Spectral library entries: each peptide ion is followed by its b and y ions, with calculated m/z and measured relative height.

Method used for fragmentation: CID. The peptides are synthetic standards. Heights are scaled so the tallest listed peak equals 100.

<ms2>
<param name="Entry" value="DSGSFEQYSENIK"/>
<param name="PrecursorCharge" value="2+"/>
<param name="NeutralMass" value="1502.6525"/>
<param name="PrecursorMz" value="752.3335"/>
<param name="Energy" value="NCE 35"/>
<moz>590.314 1010.479 881.436 1157.547 914.353 651.304 623.231 1357.554 503.282 374.240 1001.385 1244.470 494.188 579.277 1130.427 347.120 694.820 260.197 1301.601 441.222</moz>
<intensity>100 84 79 53 46 43 41 37 30 24 18 18 16 12 12 11 10 7 4 3</intensity>
<ann>"y5" "y8" "y7" "y9" "b8" "y11^2+" "b6" "b12" "y4" "y3" "b9" "b11" "b5" "y9^2+" "b10" "b4" "y12^2+" "y2" "y11" "y7^2+"</ann>
</ms2>

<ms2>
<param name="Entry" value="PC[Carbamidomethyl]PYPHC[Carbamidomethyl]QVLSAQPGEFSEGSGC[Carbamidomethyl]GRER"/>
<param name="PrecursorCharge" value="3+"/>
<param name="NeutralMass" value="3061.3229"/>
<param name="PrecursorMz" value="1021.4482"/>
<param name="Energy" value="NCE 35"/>
<moz>1403.127 1273.069 1156.013 762.828 905.892 1224.543 1075.998 1354.601 862.376 962.434 439.698 518.207 621.270 1011.969 1538.688 818.374 826.858 878.390 984.940 1252.560 1444.613 821.368 912.349 1139.476</moz>
<intensity>100 74 14 12 7 7 5 5 4 4 3 3 3 3 3 2 2 2 2 2 2 1 1 1</intensity>
<ann>"y25^2+" "y23^2+" "y21^2+" "y14^2+" "y17^2+" "y22^2+" "y20^2+" "y24^2+" "y16^2+" "y18^2+" "y8^2+" "b4" "y11^2+" "y19^2+" "b13" "b14^2+" "y15^2+" "y8" "b17^2+" "b10" "b26^2+" "y7" "b7" "b9"</ann>
</ms2>

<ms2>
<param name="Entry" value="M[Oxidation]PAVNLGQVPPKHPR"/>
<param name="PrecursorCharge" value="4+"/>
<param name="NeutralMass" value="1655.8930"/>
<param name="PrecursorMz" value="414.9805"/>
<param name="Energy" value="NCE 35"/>
<moz>508.293 366.219 529.244 409.231 479.783 564.835 376.893 471.609 339.198 642.328 316.133 447.930 503.960 175.119 244.482 269.166 634.378 245.095 320.191 537.326 699.349 731.431 277.505 317.693 494.934 827.408 205.119 272.172 462.583 212.131 621.857 624.842</moz>
<intensity>100 56 49 41 28 26 19 19 13 8 7 7 7 5 5 5 5 4 4 4 4 4 3 3 3 3 2 2 2 1 1 1</intensity>
<ann>"y9^2+" "y6^2+" "b5" "y3" "y8^2+" "y10^2+" "y10^3+" "y13^3+" "y9^3+" "b6" "b3" "y12^3+" "y14^3+" "y1" "y6^3+" "y4^2+" "y5" "b2" "y8^3+" "y4" "b7" "y6" "y7^3+" "y5^2+" "b14^3+" "b8" "y3^2+" "y2" "b13^3+" "y5^3+" "y11^2+" "b12^2+"</ann>
</ms2>

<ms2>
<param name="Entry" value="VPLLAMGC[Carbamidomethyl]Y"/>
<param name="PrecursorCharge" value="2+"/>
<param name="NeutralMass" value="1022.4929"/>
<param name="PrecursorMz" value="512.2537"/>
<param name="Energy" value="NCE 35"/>
<moz>399.133 494.334 842.426 530.174 182.081 625.374 342.112 423.297 601.211 310.213 682.396 714.295</moz>
<intensity>100 100 70 49 32 26 18 13 13 5 5 5</intensity>
<ann>"y3" "b5" "b8" "y4" "y1" "b6" "y2" "b4" "y5" "b3" "b7" "y6"</ann>
</ms2>

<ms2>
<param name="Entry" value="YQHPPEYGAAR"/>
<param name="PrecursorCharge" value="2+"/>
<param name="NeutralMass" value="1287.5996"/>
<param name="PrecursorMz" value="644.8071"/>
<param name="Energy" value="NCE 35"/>
<moz>860.426 499.246 429.188 430.717 997.485 763.373 537.278 292.129 752.336</moz>
<intensity>100 63 41 29 11 9 4 2 2</intensity>
<ann>"y8" "y9^2+" "b3" "y8^2+" "y9" "y7" "y5" "b2" "b6"</ann>
</ms2>

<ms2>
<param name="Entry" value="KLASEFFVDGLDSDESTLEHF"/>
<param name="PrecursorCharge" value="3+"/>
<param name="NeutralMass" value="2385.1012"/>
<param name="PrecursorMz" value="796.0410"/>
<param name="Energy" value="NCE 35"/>
<moz>1111.018 762.864 929.413 661.835 705.351 733.352 782.344 1042.489 977.421 1179.480 646.320 921.426 1064.453 922.503 604.322 545.272 827.386 532.730 590.244 862.394 1129.510 732.810 870.902 1037.530 676.366 432.188 675.296 823.435 1207.636 1094.552 993.934 303.145 1072.968 529.298 547.779 313.223 367.179 412.221 431.701 855.878 1349.586 242.186 400.255 489.214 519.269 1322.663 338.687 461.755 1292.564</moz>
<intensity>100 43 38 33 30 28 28 26 25 25 24 23 23 22 20 19 19 18 18 18 17 16 15 15 14 11 11 11 11 10 9 8 8 7 5 3 3 3 3 3 3 2 2 2 2 2 1 1 1</intensity>
<ann>"b20^2+" "b14^2+" "y16^2+" "b12^2+" "b13^2+" "y6" "y14^2+" "b19^2+" "y8" "y10" "y5" "b17^2+" "y9" "b8" "b11^2+" "y4" "b15^2+" "y9^2+" "y10^2+" "y7" "y20^2+" "y13^2+" "b16^2+" "b9" "b6" "y3" "y12^2+" "b7" "b11" "b10" "y17^2+" "y2" "y19^2+" "b5" "b10^2+" "b3" "y6^2+" "b7^2+" "y7^2+" "y15^2+" "y12" "b2" "b4" "y8^2+" "b9^2+" "b12" "b6^2+" "b8^2+" "y11"</ann>
</ms2>

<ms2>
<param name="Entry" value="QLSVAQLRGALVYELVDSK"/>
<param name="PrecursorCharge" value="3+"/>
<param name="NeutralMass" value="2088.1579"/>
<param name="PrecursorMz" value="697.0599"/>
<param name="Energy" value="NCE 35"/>
<moz>924.515 831.465 853.430 561.324 795.946 880.999 952.499 234.145 731.917 448.240 953.553 349.172 675.375 690.367 1065.583 427.219 477.280 618.875 928.517 224.624 569.341 972.033 1193.641 242.150 533.295 764.928 821.470 871.004 512.799 597.324</moz>
<intensity>100 37 32 17 12 12 12 11 9 7 7 6 6 5 5 4 4 4 4 3 3 3 3 2 2 2 2 2 1 1</intensity>
<ann>"y17^2+" "y15^2+" "y7" "y5" "y14^2+" "y16^2+" "y8" "y2" "y13^2+" "y4" "b9" "y3" "y12^2+" "y6" "y9" "y7^2+" "b9^2+" "b12^2+" "b17^2+" "y4^2+" "b11^2+" "b18^2+" "y11" "b2" "y9^2+" "b14^2+" "b15^2+" "b16^2+" "b10^2+" "y11^2+"</ann>
</ms2>

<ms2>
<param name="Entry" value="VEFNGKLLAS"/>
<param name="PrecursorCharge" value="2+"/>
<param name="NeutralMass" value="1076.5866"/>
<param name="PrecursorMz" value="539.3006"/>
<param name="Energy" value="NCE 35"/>
<moz>849.483 486.779 531.350 229.118 901.514 702.414 425.245 490.230 588.372 972.551 376.187 177.087 451.261 675.346 788.430 403.255 290.171 547.251 978.525 294.689 394.719</moz>
<intensity>100 67 66 52 47 23 18 17 17 13 12 10 9 8 7 4 3 3 3 1 1</intensity>
<ann>"y8" "b9^2+" "y5" "b2" "b8" "y7" "y8^2+" "b4" "y6" "b9" "b3" "y2" "b8^2+" "b6" "b7" "y4" "y3" "b5" "y9" "y6^2+" "b7^2+"</ann>
</ms2>

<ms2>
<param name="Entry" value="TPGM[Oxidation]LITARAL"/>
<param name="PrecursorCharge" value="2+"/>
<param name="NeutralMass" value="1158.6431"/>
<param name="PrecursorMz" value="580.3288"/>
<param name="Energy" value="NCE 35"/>
<moz>531.325 529.805 644.409 757.493 479.263 514.781 961.550 430.277 516.249 403.165 629.333 359.240 481.279 452.768 904.528 256.129 730.380 199.108 801.417 957.519 203.139 322.708 379.250 1028.556</moz>
<intensity>100 95 81 59 41 32 29 24 24 19 19 15 13 12 11 7 7 6 5 4 2 2 2 2</intensity>
<ann>"y5" "y10^2+" "y6" "y7" "b9^2+" "b10^2+" "y9" "y4" "b5" "b4" "b6" "y3" "y9^2+" "y8^2+" "y8" "b3" "b7" "b2" "b8" "b9" "y2" "y6^2+" "y7^2+" "b10"</ann>
</ms2>

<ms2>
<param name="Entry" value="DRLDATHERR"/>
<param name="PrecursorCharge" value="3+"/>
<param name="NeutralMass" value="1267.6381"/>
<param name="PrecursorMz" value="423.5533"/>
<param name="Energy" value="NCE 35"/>
<moz>385.219 500.246 547.771 166.114 175.119 331.220 499.262 938.433 299.164 469.720 272.135 442.720 460.263 571.283</moz>
<intensity>100 19 10 9 4 4 4 3 2 2 1 1 1 1</intensity>
<ann>"b3" "b4" "b9^2+" "y2^2+" "y1" "y2" "y8^2+" "b8" "y4^2+" "b8^2+" "b2" "y7^2+" "y3" "b5"</ann>
</ms2>

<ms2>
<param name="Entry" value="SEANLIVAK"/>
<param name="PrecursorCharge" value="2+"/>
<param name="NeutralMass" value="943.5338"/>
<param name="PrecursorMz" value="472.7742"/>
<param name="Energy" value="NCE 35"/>
<moz>728.466 217.082 430.302 657.429 317.218 218.150 543.386 288.119 515.246 402.162 429.258 628.330 147.113 727.398 798.436 364.737</moz>
<intensity>100 44 19 19 17 11 8 7 7 6 6 5 4 4 4 2</intensity>
<ann>"y7" "b2" "y4" "y6" "y3" "y2" "y5" "b3" "b5" "b4" "y8^2+" "b6" "y1" "b7" "b8" "y7^2+"</ann>
</ms2>

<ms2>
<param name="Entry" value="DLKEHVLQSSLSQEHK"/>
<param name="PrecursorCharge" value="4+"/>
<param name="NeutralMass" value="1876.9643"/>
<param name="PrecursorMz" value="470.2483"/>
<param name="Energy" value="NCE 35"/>
<moz>550.625 628.305 578.801 623.315 569.299 458.230 361.695 522.259 413.214 314.656 446.574 541.273 625.841 507.927 371.198 419.226 312.161 464.913 525.783 577.960 229.118 284.172 482.267 588.320 741.389 915.453 386.203 414.714 418.237 722.383 147.113 357.213 417.563 669.357 797.907 305.823 379.868 696.865 761.386 828.421</moz>
<intensity>100 85 55 45 40 38 30 30 25 22 22 20 20 18 15 15 12 12 12 12 10 10 10 10 10 10 8 8 8 8 5 5 5 5 5 2 2 2 2 2</intensity>
<ann>"y14^3+" "y5" "y10^2+" "b5" "b10^2+" "y8^2+" "b6^2+" "y9^2+" "y3" "y5^2+" "b12^3+" "y4" "b11^2+" "y13^3+" "y6^2+" "y11^3+" "b5^2+" "y12^3+" "b9^2+" "b15^3+" "b2" "y2" "b8^2+" "y15^3+" "y6" "y8" "y10^3+" "y7^2+" "b7^2+" "b6" "y1" "b3" "b11^3+" "b12^2+" "b14^2+" "y8^3+" "b10^3+" "y12^2+" "y13^2+" "y7"</ann>
</ms2>